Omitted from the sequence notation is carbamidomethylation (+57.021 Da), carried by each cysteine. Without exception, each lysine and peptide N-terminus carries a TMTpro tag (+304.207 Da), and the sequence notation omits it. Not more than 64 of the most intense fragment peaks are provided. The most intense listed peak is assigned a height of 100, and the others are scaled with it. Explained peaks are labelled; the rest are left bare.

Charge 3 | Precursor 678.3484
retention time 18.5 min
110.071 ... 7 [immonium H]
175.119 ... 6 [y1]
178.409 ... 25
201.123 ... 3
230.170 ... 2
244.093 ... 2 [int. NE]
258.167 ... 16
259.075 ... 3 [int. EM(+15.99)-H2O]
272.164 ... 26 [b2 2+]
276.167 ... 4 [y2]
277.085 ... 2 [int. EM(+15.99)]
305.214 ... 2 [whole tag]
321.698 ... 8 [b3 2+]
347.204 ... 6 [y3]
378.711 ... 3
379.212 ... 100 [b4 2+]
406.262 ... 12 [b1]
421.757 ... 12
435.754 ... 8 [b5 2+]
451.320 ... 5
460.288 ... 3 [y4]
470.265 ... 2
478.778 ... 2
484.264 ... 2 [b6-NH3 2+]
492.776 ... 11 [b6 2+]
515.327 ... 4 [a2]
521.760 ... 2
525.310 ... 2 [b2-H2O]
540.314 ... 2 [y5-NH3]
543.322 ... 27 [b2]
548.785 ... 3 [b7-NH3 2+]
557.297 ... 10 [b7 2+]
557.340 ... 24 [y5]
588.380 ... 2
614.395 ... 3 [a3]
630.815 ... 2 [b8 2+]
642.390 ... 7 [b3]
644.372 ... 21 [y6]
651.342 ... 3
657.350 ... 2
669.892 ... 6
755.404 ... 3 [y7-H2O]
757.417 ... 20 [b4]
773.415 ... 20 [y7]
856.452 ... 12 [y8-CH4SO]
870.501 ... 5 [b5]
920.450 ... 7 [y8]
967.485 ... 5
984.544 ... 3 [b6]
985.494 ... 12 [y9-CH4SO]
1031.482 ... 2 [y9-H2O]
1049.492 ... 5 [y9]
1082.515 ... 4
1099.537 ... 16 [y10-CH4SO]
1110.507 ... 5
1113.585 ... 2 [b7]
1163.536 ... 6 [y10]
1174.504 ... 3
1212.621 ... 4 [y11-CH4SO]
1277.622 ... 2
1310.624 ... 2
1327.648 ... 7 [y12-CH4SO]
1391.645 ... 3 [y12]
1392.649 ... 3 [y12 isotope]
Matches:
  THVDINEM(+15.99)ESPLATR (very strong)
Calculated monoisotopic mass: 2032.0220 Da
Precursor error: +0.7 ppm
Intensity explained: 80%
Organism: Homo sapiens
Observed mass: 2032.023 Da

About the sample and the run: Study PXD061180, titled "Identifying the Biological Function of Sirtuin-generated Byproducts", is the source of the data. Organism of origin: Homo sapiens. The proteins had been digested by trypsin. Data were collected with HCD fragmentation on Orbitrap Fusion Lumos.